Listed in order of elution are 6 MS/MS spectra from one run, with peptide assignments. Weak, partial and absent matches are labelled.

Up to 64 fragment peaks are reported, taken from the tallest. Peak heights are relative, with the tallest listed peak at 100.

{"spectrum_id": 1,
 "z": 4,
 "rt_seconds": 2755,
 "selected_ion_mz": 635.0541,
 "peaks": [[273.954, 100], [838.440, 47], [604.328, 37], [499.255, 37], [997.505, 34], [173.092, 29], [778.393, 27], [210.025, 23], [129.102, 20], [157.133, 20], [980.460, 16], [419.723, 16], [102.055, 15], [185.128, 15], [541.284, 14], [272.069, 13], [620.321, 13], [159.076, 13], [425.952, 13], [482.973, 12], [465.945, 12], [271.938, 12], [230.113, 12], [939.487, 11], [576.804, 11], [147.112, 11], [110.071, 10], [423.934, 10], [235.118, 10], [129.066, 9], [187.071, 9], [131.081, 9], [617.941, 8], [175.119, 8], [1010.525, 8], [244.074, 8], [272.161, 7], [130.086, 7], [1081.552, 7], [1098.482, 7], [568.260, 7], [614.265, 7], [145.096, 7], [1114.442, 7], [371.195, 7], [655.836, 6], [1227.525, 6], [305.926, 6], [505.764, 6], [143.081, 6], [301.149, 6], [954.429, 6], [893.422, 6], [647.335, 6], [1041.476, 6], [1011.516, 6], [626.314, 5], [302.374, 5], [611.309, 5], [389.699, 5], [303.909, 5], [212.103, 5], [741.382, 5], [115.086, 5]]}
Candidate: IATIHEC[+57.0215]D[+14.0157]SGEASAAATPHPATTSK
Posterior probability: 45%
Close rivals: IATIHE[+14.0157]C[+57.0215]DSGEASAAATPHPATTSK [40%]
Protein: Voltage-dependent calcium channel beta subunit-associated regulatory protein (Cbarp, Q66L44)
Ion assignments under the best match:
- y1, 147.112
- y6, 604.328
- y7, 741.382
- y7++, 371.195
- y8, 838.440
- y8++, 419.723
- y9, 939.487
- y10, 1010.525
- y10++, 505.764
- y11, 1081.552
- y11++, 541.284
- y12++, 576.804
- y13++, 620.321
- y14++, 655.836
- b2, 185.128
- b8, 954.429
- b10, 1098.482
- b11, 1227.525
- b11++, 614.265
- y1-H2O, 129.102
- y1-NH3, 130.086
- y13-H2O++, 611.309
- a2, 157.133
- ASA-H2O internal, 212.103
- ASA internal, 230.113
- ASAA internal, 301.149
- imm E, 102.055
- imm H, 110.071
- y10 isotope, 1011.516

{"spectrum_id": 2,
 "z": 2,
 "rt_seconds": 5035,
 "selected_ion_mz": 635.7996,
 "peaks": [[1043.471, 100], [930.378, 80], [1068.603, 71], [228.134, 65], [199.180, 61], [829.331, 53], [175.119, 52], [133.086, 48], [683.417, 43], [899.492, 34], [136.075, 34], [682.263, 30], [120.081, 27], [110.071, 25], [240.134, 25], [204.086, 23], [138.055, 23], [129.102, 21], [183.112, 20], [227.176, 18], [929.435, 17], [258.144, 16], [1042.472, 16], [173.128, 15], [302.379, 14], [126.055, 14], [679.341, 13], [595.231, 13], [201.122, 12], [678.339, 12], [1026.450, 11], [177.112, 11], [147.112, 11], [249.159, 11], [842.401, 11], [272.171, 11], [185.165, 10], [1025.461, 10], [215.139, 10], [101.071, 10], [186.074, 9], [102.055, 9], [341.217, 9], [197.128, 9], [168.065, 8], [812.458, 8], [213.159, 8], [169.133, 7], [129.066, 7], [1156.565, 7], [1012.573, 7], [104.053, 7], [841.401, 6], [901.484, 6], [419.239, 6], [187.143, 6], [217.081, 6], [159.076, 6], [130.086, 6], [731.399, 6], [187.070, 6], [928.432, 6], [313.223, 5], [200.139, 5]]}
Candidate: GAVLTFSC[+71.0371]MDR
Posterior probability: 70%
Ion assignments:
- y1, 175.119
- y4, 595.231
- y5, 682.263
- y6, 829.331
- y7, 930.378
- y8, 1043.471
- b2, 129.066
- b3, 228.134
- b4, 341.217
- a2, 101.071
- a3, 200.139
- a4, 313.223
- imm M, 104.053
- imm F, 120.081

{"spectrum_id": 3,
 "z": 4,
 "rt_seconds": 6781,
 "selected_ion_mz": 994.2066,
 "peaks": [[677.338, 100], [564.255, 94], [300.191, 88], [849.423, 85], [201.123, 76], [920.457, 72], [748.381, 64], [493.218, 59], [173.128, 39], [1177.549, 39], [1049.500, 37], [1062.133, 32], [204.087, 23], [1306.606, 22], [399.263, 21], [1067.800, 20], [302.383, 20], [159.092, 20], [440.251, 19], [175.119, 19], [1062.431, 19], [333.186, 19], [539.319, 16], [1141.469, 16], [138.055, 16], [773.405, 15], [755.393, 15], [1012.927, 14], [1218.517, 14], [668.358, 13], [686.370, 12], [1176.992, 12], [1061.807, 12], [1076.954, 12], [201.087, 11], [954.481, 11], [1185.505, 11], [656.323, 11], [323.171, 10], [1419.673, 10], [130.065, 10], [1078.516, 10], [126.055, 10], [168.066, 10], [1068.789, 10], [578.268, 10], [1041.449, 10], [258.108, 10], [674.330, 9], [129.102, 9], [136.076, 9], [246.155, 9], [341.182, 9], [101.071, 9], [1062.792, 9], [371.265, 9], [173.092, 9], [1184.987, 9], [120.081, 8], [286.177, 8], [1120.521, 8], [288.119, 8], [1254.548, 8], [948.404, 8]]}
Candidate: TVVVSAESPPQMDESSC[+71.0371]PSHQTWLEGAEATALAC[+57.0215]SAR
Posterior probability: 65%
Ion assignments:
- y1, 175.119
- y2, 246.155
- y3, 333.186
- y4, 493.218
- y5, 564.255
- y6, 677.338
- y7, 748.381
- y8, 849.423
- y9, 920.457
- y10, 1049.500
- y11, 1120.521
- y12, 1177.549
- y13, 1306.606
- y14, 1419.673
- y20++, 1078.516
- y29+++, 1067.800
- b2, 201.123
- b3, 300.191
- b4, 399.263
- b7, 686.370
- b8, 773.405
- b6-H2O, 539.319
- b7-H2O, 668.358
- b8-H2O, 755.393
- a2, 173.128
- a4, 371.265
- AT internal, 173.092
- AE internal, 201.087
- EGA internal, 258.108
- VVS internal, 286.177
- SAE internal, 288.119
- PPQ internal, 323.171
- imm Q, 101.071
- imm W, 159.092

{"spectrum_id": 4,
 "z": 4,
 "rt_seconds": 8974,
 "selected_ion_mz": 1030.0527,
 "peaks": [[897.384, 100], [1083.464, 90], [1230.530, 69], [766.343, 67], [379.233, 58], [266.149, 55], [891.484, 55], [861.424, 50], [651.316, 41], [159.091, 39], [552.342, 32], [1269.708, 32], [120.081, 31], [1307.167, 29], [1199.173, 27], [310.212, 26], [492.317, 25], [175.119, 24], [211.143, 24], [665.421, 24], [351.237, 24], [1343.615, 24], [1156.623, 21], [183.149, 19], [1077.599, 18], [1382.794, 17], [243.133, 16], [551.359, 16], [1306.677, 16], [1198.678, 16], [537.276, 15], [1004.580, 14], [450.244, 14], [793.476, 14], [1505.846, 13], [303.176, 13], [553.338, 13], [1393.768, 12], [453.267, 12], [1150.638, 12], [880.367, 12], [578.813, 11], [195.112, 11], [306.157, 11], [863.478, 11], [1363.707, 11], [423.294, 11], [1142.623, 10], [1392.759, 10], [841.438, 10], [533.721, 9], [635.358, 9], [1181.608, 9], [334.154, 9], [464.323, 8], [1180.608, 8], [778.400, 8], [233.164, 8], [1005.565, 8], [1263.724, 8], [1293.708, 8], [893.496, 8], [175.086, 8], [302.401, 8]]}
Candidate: LEPIVLQN[+0.9840]GQSLVLPC[+57.0215]RPPIGLPPAIIFWMDNSFQR
Posterior probability: 85%
Close rivals: LEPIVLQNGQ[+0.9840]SLVLPC[+57.0215]RPPIGLPPAIIFWMDNSFQR [5%]
Chemical formula: C190H298N48O50S2; Backbone bonds with an ion: 20 of 35; Protein: Neuronal cell adhesion molecule (Nrcam, Q810U4); Stretches of unproven order: L1-E2, P3-I4, N8-S11, P15-L22, P23-I26
Ion assignments under the best match:
- y1, 175.119
- y2, 303.176
- y3, 450.244
- y4, 537.276
- y5, 651.316
- y6, 766.343
- y7, 897.384
- y8, 1083.464
- y9, 1230.530
- y10, 1343.615
- y14++, 861.424
- y22++, 1306.677
- b2, 243.133
- b4, 453.267
- b5, 552.342
- b6, 665.421
- b7, 793.476
- b11, 1180.608
- b12, 1293.708
- b13, 1392.759
- b14, 1505.846
- b22++, 1198.678
- y7-NH3, 880.367
- y8-NH3++, 533.721
- b8-NH3, 891.484
- PI-CO internal, 183.149
- PP internal, 195.112
- PI internal, 211.143
- PPA internal, 266.149
- FW-CO internal, 306.157
- PIV internal, 310.212
- FW internal, 334.154
- LPPA internal, 379.233
- PIVL internal, 423.294
- PPAII internal, 492.317
- PIVLQ internal, 551.359
- imm F, 120.081
- imm W, 159.091
- b5 isotope, 553.338
- b11 isotope, 1181.608
- b22++ isotope, 1199.173
- y22++ isotope, 1307.167
- b13 isotope, 1393.768

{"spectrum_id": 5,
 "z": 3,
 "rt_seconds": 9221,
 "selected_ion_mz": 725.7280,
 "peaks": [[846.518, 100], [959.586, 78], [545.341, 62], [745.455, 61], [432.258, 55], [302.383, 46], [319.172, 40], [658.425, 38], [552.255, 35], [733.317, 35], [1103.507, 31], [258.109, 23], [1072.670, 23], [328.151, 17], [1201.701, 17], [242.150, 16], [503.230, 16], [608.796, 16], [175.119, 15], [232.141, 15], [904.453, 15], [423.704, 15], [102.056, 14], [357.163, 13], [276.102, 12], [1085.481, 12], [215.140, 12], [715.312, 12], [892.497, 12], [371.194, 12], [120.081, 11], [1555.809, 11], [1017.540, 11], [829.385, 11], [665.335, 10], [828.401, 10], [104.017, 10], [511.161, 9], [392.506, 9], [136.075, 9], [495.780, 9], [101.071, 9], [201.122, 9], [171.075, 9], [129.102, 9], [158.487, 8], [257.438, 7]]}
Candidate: C[+71.0371]TVQTEIQEIITSILLSGR
Posterior probability: 75%
Ion assignments:
- y1, 175.119
- y2, 232.141
- y3, 319.172
- y4, 432.258
- y5, 545.341
- y6, 658.425
- y7, 745.455
- y8, 846.518
- y9, 959.586
- y10, 1072.670
- y11, 1201.701
- b2, 276.102
- b4, 503.230
- b6, 733.317
- b9, 1103.507
- y16-NH3++, 892.497
- b3-H2O, 357.163
- b6-H2O, 715.312
- b7-H2O, 828.401
- b7-NH3, 829.385
- b9-H2O, 1085.481
- TV internal, 201.122
- IT internal, 215.140
- IQ internal, 242.150
- QE internal, 258.109
- EIQ internal, 371.194
- imm Q, 101.071
- imm E, 102.056

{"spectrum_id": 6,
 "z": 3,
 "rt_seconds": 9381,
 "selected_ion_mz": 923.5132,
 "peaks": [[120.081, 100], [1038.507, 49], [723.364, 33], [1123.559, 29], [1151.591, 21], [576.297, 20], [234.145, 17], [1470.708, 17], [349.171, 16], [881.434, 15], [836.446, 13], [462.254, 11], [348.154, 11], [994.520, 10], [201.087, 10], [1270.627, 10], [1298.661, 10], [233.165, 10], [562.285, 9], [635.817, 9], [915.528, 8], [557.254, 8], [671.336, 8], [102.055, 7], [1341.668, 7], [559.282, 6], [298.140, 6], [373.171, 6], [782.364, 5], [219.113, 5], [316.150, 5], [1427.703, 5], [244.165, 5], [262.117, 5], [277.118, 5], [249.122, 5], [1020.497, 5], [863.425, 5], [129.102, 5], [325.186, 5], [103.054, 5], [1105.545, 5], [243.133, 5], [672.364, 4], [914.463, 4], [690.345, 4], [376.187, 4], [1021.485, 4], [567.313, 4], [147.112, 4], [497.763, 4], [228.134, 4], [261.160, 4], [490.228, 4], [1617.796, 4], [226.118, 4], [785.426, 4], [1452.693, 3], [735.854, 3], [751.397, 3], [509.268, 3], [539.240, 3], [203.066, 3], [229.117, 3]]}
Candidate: NESIDVEVVQLISAEILPYANLIPK at M+1
Posterior probability: 60%
Close rivals: YGENGRLSFFGLEKLLTNLGLGEIK [15%]
Ion assignments under the best match:
- y1, 147.112
- y2, 244.165
- y8, 915.528
- y1-H2O, 129.102
- imm E, 102.055

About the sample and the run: Species in the dataset: Mus musculus and Rattus norvegicus. Conditions of this sample: material: brain membrane fraction; treatment: none (input membranes); method: Q Exactive HF-X, HCD top25. Peptides were produced with trypsin as the protease. Fragment ions were generated by HCD.